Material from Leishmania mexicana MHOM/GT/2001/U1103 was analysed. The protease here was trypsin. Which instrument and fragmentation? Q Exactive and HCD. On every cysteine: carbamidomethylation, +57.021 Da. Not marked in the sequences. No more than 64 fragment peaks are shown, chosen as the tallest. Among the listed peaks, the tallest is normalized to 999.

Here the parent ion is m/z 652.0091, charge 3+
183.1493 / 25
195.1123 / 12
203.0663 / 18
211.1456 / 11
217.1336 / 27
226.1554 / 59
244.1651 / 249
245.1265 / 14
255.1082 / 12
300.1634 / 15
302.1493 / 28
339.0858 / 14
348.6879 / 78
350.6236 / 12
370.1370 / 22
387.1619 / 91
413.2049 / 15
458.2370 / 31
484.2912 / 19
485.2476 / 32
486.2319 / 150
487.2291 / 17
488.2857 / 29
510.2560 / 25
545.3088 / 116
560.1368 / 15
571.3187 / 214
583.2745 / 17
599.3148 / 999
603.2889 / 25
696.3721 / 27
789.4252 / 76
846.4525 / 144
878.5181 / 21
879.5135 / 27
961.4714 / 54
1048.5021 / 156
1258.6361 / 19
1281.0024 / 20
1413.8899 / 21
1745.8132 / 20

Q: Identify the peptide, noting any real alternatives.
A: DRDVLPPLSDGPFGPFPK - 99%

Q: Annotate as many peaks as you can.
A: LP-CO internal (183.15), PP internal (195.11), SD internal (203.07), LP internal (211.15), PF-CO internal (217.13), y2-H2O (226.16), y2 (244.17), PF internal (245.13), b2-NH3 (255.11), b5²⁺ (300.16), GPF internal (302.15), b6²⁺ (348.69), b3-NH3 (370.14), b3 (387.16), PLSD internal (413.20), a4 (458.24), RDVL internal (484.29), b4 (486.23), y4 (488.29), PPLSD internal (510.26), y5 (545.31), a5 (571.32), b5 (599.31), b6 (696.37), y7 (789.43), y8 (846.45), y9 (961.47), y10 (1048.50), y12 (1258.64)